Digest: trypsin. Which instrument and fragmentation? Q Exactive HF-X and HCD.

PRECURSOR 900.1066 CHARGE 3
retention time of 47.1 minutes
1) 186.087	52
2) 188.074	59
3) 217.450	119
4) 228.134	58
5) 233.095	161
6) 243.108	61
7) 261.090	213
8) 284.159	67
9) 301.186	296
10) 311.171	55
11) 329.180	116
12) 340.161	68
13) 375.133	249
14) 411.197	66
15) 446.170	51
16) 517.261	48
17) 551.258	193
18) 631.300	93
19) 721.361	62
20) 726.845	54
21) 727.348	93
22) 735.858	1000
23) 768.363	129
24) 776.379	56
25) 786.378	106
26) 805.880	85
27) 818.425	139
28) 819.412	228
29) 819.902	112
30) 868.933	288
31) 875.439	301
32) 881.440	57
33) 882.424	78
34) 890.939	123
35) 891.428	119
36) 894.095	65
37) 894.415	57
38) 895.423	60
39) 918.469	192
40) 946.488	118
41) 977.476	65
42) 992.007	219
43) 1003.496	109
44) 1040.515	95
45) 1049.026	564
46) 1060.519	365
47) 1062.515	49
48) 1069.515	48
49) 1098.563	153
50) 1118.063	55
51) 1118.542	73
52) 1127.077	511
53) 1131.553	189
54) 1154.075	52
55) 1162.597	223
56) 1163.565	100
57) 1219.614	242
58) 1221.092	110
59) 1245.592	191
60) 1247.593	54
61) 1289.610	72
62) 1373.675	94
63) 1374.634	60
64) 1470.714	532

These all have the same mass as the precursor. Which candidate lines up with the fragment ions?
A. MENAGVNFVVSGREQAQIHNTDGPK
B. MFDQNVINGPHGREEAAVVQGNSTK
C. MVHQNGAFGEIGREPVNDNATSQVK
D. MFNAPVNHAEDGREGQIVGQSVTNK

Final answer: A, MENAGVNFVVSGREQAQIHNTDGPK.

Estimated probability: 99%
Identified fragments: internal-NA (186.087), internal-AGV (228.134), a2 (233.095), internal-NAG (243.108), b2 (261.090), y3-NH3 (284.159), y3 (301.186), b3 (375.133), b4 (446.170), y5 (517.261), y6 (631.300), y7 (768.363), y15++ (819.412), y16++ (868.933), y8 (881.440), precursor-H2O+++ (894.095), y17++ (918.469), y18++ (992.007), y19-NH3++ (1040.515), y19++ (1049.026), y20++ (1098.563), y21-H2O++ (1118.063), y21++ (1127.077), y22-NH3++ (1154.075), y22++ (1162.597), y23++ (1219.614)